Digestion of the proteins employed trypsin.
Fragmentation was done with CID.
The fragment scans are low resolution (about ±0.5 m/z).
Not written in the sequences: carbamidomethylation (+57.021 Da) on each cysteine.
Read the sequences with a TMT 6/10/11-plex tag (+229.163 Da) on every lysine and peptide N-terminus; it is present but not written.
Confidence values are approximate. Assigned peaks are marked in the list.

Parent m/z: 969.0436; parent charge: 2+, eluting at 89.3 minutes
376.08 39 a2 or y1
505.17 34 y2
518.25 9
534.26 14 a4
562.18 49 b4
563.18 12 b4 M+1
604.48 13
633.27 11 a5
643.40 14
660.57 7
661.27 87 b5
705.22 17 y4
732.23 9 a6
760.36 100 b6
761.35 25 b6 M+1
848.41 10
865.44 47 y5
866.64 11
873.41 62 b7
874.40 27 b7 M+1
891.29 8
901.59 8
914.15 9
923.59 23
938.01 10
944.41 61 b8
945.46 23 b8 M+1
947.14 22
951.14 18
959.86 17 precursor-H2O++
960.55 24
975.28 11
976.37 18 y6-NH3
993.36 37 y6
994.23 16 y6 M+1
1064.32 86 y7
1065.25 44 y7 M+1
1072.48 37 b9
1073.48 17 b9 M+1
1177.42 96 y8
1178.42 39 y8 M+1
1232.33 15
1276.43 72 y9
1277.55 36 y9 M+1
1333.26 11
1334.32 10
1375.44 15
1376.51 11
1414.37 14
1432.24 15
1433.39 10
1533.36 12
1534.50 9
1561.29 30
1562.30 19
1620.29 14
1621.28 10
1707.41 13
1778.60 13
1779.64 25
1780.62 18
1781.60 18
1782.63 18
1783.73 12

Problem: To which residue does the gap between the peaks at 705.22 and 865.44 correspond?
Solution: They sit 160.22 apart, and that matches cysteine (C) with carbamidomethylation (residue mass 160.03).

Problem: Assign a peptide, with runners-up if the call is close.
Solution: SSGTVVLAQCTVEK
Reliability: firm, 99%

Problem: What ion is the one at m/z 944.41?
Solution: You are looking at b8 at m/z 944.41, which corresponds to the first 8 residues (SSGTVVLA), charge 1+.

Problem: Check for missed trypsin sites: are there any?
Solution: None were missed.

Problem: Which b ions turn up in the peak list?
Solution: b4, b5, b6, b7, b8 and b9.

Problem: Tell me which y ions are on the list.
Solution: y2, y4, y5, y6, y7, y8 and y9.